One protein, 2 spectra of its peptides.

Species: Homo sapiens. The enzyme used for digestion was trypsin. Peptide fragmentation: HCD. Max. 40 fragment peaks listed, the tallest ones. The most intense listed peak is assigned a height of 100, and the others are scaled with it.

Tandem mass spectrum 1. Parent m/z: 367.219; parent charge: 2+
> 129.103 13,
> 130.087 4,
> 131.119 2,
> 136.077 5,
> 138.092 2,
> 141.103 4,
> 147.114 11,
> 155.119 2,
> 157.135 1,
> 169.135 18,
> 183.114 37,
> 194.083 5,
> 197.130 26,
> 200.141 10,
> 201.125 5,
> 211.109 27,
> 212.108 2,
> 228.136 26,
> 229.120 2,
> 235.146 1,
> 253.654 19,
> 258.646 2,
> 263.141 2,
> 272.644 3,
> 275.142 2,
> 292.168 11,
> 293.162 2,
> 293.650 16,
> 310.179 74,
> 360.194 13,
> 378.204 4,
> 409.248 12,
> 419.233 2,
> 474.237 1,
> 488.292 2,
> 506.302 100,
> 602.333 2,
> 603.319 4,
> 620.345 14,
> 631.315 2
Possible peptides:
#1 LNPVYK - almost certain, 99%
Ion assignments: 147.114 -> y1; 310.179 -> y2; 409.248 -> y3; 506.302 -> y4; 253.654 -> y4++; 620.345 -> y5; 228.136 -> b2; 129.103 -> y1-H2O; 130.087 -> y1-NH3; 292.168 -> y2-H2O; 488.292 -> y4-H2O; 603.319 -> y5-NH3; 211.109 -> b2-NH3; 200.141 -> a2; 169.135 -> internal PV-CO; 197.130 -> internal PV; 235.146 -> internal VY-CO; 263.141 -> internal VY; 360.194 -> internal PVY; 474.237 -> internal NPVY; 136.077 -> Imm-Y

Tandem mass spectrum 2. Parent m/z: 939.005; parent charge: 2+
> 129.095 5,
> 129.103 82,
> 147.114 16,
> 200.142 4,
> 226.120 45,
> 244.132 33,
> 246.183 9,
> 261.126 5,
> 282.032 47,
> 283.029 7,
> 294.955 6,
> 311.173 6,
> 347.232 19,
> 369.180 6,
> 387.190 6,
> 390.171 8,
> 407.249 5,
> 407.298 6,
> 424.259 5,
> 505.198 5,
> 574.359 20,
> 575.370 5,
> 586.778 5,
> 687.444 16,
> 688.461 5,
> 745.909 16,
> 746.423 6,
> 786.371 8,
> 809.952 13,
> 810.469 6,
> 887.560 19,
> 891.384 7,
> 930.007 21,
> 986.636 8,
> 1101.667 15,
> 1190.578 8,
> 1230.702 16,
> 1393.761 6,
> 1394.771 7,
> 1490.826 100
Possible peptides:
#1 (ac)-TDKPYEDVSIINITVK - almost certain, 99%
Ion assignments: 147.114 -> y1; 246.183 -> y2; 347.232 -> y3; 574.359 -> y5; 687.444 -> y6; 887.560 -> y8; 986.636 -> y9; 1101.667 -> y10; 1230.702 -> y11; 1393.761 -> y12; 1490.826 -> y13; 745.909 -> y13++; 809.952 -> y14++; 387.190 -> b3; 891.384 -> b7; 1190.578 -> b10; 129.103 -> y1-H2O; 369.180 -> b3-H2O; 586.778 -> b10-H2O++; 930.007 -> precursor-H2O++; 244.132 -> internal DK; 261.126 -> internal PY; 390.171 -> internal PYE; 505.198 -> internal PYED; 1394.771 -> y12 isotope

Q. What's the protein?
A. Peptidylprolyl isomerase domain and WD repeat-containing protein 1 (PPWD1, Q96BP3).

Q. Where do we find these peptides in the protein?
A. LNPVYK (231-236), TDKPYEDVSIINITVK (631-646).

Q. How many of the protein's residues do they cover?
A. Residues covered: 22; residues in the protein: 646; coverage: 3%.